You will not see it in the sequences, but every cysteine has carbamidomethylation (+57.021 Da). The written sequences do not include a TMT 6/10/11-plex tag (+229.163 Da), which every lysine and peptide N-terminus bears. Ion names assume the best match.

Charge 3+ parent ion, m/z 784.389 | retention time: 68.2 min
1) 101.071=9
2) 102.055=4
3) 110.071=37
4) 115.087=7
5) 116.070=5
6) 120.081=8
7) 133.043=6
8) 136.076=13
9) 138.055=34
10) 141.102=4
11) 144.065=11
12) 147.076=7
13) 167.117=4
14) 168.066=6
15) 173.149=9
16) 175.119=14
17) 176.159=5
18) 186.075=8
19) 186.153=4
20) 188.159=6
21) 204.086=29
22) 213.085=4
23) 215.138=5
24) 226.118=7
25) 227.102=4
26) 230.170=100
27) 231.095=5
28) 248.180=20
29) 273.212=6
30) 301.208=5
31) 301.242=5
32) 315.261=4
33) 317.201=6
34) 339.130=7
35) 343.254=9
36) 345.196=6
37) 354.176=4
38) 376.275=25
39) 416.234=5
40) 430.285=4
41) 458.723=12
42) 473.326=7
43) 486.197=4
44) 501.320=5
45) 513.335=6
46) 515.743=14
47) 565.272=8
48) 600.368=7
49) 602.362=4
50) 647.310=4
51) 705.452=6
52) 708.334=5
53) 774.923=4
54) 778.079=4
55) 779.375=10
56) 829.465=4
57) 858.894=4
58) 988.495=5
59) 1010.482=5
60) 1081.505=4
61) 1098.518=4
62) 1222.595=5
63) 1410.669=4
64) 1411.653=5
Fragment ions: 376.275 (y1) | 513.335 (y2) | 600.368 (y3) | 988.495 (y6) | 1222.595 (y8) | 301.208 (b1) | 416.234 (b2) | 708.334 (b4) | 779.375 (b5) | 458.723 (b6++) | 515.743 (b7++) | 565.272 (b8++) | 273.212 (a1) | 102.055 (imm E) | 110.071 (imm H) | 133.043 (imm C(cam)) | 136.076 (imm Y) | 230.170 (intact tag)
Sequences that fit:
* ADYEAHNVYACEVSHK (0.99)
Matched intensity: 46%
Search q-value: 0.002
Precursor neutral mass: 2350.145 Da

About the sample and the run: Sample species: Equus caballus. Conditions of this sample: material: saliva; mixed conditions: acute abdominal disease and healthy horses with pooled internal standard. Enzyme: trypsin. The experiment used Q Exactive Plus as its mass spectrometer.